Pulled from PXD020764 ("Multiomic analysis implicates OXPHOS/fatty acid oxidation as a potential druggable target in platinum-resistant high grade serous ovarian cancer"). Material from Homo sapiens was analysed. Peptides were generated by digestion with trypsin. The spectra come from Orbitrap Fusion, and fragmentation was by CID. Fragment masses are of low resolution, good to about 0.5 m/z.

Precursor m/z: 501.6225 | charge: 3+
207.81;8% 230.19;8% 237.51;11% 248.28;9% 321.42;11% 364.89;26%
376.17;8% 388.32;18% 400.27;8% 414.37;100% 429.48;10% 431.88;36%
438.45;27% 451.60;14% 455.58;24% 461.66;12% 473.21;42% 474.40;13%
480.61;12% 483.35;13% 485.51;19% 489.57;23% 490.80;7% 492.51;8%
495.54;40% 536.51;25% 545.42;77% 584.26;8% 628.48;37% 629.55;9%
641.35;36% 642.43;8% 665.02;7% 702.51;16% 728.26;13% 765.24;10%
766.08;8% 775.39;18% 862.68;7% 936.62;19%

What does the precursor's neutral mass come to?
1501.846 Da; that is (m/z − 1.00728) times 3.

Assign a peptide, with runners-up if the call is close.
#1 (tmt)-GIVEFSGK(ac)PAAR	confident

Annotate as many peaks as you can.
- 414.37: y4
- 207.81: y4^2+
- 584.26: y5
- 641.35: y6
- 321.42: y6^2+
- 728.26: y7
- 364.89: y7^2+
- 438.45: y8^2+
- 400.27: b2
- 628.48: b4
- 775.39: b5
- 862.68: b6
- 431.88: b6^2+
- 545.42: b8^2+
- 665.02: b11^2+
- 536.51: b8-H2O^2+
- 495.54: precursor-H2O^3+
- 642.43: y6 isotope